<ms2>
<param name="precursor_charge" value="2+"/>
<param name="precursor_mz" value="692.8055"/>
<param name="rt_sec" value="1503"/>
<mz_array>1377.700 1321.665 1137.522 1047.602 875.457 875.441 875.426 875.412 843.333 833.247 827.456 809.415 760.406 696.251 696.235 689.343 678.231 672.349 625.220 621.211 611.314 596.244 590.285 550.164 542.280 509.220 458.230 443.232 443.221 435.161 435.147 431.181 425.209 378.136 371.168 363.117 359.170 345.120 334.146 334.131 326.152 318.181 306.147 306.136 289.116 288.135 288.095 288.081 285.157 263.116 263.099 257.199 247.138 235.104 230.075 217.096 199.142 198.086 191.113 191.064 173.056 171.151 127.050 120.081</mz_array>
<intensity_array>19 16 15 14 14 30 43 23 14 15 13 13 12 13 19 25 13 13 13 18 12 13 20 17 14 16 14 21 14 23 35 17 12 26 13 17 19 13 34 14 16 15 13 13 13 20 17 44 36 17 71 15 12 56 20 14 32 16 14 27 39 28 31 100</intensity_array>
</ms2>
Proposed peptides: {"VVGQSAFADFDGDG": "99%"}
Formula: C60H85N15O23 | Monoisotopic mass: 1383.5943 Da | Error: +1.6 ppm | Intensity explained: 35% | Bond coverage: 7 of 13 | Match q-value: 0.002
Fragment ions: immonium F = 120.081 | a2 = 171.151 | y2-H2O = 173.056 | y2 = 191.064 | b2 = 199.142 | y3-H2O = 230.075 | internal VGQ = 285.157 | internal DGD = 288.081 | internal SAF-H2O = 288.135 | internal SAF = 306.147 | y4 = 363.117 | y6 = 625.220 | y7-H2O = 678.231 | y7 = 696.251 | b8 = 760.406 | b9 = 875.426 | b11 = 1137.522

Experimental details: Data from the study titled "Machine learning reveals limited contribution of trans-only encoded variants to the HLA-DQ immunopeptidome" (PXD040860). Biological source: Homo sapiens. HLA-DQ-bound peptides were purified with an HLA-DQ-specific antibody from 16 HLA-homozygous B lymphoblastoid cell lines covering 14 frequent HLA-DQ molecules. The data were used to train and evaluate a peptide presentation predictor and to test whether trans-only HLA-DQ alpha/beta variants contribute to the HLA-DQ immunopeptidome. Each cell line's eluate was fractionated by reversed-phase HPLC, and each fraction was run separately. Sample conditions: run type: fraction series; strain: IHW09084; material: HLA-homozygous B lymphoblastoid cells; medium: RPMI with 15% fetal bovine serum and sodium pyruvate; extract: HLA-DQ-bound peptides (SPVL3 antibody affinity eluate); fraction: RP-HPLC fraction 22. No enzymatic digestion preceded the measurement of these peptides. Instrument for these spectra: TripleTOF 5600.